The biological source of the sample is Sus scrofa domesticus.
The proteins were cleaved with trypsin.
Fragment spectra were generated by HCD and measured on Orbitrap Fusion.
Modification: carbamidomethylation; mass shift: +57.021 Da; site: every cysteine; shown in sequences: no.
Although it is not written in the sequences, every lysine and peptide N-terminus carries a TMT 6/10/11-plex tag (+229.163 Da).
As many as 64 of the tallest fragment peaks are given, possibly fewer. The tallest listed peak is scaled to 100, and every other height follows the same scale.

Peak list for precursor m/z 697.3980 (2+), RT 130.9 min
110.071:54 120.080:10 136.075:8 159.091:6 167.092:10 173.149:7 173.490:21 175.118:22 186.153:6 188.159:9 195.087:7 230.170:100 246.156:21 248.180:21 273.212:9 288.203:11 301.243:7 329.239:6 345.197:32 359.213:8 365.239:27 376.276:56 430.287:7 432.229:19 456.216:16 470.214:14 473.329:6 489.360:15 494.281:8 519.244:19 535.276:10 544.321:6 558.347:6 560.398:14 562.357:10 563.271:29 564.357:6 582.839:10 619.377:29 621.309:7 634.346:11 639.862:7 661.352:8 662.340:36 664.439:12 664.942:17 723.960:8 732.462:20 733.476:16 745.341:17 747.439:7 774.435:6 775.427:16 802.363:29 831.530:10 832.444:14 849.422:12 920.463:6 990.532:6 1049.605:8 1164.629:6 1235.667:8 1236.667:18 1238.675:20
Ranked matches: {"DSMVLGWK": 0.99}
Modifications: only the fixed ones
Monoisotopic mass: 1392.7841 Da
Matched intensity: 40%
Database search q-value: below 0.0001
Peaks accounted for:
376.276,y(1)
562.357,y(2)
619.377,y(3)
732.462,y(4)
831.530,y(5)
1049.605,y(7)
345.197,b(1)
432.229,b(2)
563.271,b(3)
662.340,b(4)
775.427,b(5)
832.444,b(6)
535.276,a(3)
634.346,a(4)
159.091,imm. W
230.170,intact tag